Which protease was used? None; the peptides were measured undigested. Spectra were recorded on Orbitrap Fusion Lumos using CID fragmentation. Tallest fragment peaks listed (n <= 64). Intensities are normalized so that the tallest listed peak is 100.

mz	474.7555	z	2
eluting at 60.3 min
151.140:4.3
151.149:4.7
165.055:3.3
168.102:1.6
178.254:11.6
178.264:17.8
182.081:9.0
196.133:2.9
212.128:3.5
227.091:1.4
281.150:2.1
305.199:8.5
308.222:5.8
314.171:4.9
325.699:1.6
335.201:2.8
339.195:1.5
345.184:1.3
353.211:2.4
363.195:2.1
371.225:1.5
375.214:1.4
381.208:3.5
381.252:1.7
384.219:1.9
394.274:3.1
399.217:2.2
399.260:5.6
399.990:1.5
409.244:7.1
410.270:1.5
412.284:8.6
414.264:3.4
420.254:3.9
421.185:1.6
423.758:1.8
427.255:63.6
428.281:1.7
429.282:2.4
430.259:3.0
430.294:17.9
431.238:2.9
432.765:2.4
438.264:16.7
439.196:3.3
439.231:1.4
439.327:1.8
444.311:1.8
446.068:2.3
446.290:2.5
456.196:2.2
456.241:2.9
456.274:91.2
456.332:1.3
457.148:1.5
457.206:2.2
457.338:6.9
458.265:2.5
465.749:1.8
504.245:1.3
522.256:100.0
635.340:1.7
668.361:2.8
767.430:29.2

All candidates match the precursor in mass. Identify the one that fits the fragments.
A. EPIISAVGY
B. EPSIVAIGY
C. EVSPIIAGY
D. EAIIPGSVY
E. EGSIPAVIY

Result: D, EAIIPGSVY. For the b and y ions, the match counts are 2 for A, 2 for B, 2 for C, 8 for D and 2 for E.

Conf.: confident
Peak identities: 182.081 = y1; 281.150 = y2; 314.171 = b3; 381.252 = IIPG internal; 399.260 = a4; 409.244 = b4-H2O; 427.255 = b4; 465.749 = prec-H2O^2; 504.245 = y5-H2O; 522.256 = y5; 635.340 = y6; 668.361 = b7; 767.430 = b8